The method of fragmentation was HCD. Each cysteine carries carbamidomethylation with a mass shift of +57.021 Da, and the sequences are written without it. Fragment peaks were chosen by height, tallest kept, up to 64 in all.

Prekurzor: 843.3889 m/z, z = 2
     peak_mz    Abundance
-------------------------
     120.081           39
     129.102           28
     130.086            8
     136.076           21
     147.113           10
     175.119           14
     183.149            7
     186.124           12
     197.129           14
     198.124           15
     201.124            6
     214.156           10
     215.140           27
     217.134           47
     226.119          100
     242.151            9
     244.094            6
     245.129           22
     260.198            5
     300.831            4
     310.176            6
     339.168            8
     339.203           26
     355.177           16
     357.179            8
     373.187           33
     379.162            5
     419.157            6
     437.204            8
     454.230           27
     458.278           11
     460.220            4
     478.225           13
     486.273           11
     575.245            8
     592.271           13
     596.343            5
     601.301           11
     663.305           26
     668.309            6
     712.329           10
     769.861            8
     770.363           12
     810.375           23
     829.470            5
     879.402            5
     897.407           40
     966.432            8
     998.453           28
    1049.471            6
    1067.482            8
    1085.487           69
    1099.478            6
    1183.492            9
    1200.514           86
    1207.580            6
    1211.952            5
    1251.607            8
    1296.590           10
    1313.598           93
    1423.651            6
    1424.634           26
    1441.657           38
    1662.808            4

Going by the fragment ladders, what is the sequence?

Precursor m/z = 843.3889, charge = 2+, neutral mass = 1684.763 Da.

y ions read from the C-terminal end; the starting point is water plus a proton (19.018):
y ion 478.225: +459.207 = a gap of unknown composition
y ion 592.271: +114.046 = N
y ion 663.305: +71.034 = A
y ion 810.375: +147.070 = F
y ion 897.407: +87.032 = S
y ion 998.453: +101.046 = T
y ion 1085.487: +87.034 = S
y ion 1200.514: +115.027 = D
y ion 1313.598: +113.084 = L/I
y ion 1441.657: +128.059 = Q
From the last y ion up to MH+: 244.11 = perhaps F + P, or L/I + M (order unknown)

b ions: N-terminus first, starting mass one proton (1.007):
b2 245.129: +244.122 = perhaps F + P, or L/I + M (order unknown)
b3 373.187: +128.058 = Q
b4 486.273: +113.086 = L/I
b5 601.301: +115.028 = D

So far the sequence reads [244.122 Da]QLDSTSFAN[459.207 Da], with masses in place of the unread parts. Leu and Ile weigh the same, so both are written L.

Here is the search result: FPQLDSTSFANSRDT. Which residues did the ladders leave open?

244.122 = FP (calculated 244.121)
459.207 = SRDT (calculated 459.208)
Calculated mass 1684.769 Da; observed 1684.763 Da.

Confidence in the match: 99%
What each peak is: {"imm F": 120.081, "int. PQ-CO": 198.124, "int. QL-CO": 214.156, "a2": 217.134, "int. PQ": 226.119, "int. QL": 242.151, "b2": 245.129, "int. PQL": 339.203, "b3-H2O": 355.177, "int. QLD": 357.179, "b3": 373.187, "int. PQLD": 454.230, "a4": 458.278, "y4-H2O": 460.220, "y4": 478.225, "b4": 486.273, "y5-NH3": 575.245, "y5": 592.271, "b5": 601.301, "y6": 663.305, "y13-H2O²⁺": 712.329, "y14²⁺": 769.861, "y14²⁺+i": 770.363, "y7": 810.375, "y8-H2O": 879.402, "y8": 897.407, "y9": 998.453, "y10-H2O": 1067.482, "y10": 1085.487, "y11-NH3": 1183.492, "y11": 1200.514, "y12": 1313.598, "y13-H2O": 1423.651, "y13-NH3": 1424.634, "y13": 1441.657}